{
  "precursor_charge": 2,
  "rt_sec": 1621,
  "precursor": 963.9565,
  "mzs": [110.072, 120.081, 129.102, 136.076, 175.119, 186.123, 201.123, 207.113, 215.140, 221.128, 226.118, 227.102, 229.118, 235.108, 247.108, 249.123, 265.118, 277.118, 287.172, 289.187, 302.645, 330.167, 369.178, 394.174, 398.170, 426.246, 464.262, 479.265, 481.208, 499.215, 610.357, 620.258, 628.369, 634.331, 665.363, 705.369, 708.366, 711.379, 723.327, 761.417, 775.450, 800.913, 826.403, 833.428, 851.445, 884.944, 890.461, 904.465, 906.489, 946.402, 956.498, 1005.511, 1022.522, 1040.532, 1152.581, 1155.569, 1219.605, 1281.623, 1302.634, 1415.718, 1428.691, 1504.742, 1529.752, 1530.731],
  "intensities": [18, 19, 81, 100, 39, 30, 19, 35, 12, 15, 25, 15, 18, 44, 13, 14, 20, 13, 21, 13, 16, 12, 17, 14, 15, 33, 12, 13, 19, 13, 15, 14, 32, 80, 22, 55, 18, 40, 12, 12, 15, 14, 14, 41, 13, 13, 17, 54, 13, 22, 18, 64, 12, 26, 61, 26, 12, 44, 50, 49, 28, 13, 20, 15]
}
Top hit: AYYTFEFTAQAPNFTR (near certain)
Modifications: none | Elemental formula: C91H123N21O26 | Calculated monoisotopic mass: 1925.8948 Da | Explained intensity: 48% | Backbone bonds with an ion: 11 of 15 | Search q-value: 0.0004 | From protein: PsbP C-terminal domain-containing protein (LOC100840391, A0A0Q3SFS4) | Residues: 234-249 | Neutral mass: 1925.898 Da
Labelled peaks: 120.081 is imm. F, 136.076 is imm. Y, 175.119 is y1, 207.113 is a2, 221.128 is internal TF-CO, 235.108 is b2, 247.108 is internal YT-H2O, 249.123 is internal TF, 265.118 is internal YT, 277.118 is internal FE, 398.170 is b3, 481.208 is b4-H2O, 499.215 is b4, 634.331 is y5, 705.369 is y6, 833.428 is y7, 904.465 is y8, 1005.511 is y9, 1152.581 is y10, 1281.623 is y11, 1428.691 is y12, 1529.752 is y13

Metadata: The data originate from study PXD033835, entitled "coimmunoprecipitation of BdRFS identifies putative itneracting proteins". Sample species: Brachypodium distachyon. Sample details: material: leaf; health: healthy; extract: co-immunoprecipitation eluate, in-gel trypsin digest. Proteins were digested with trypsin. Instrument used: Q Exactive HF. Fragmentation used: HCD.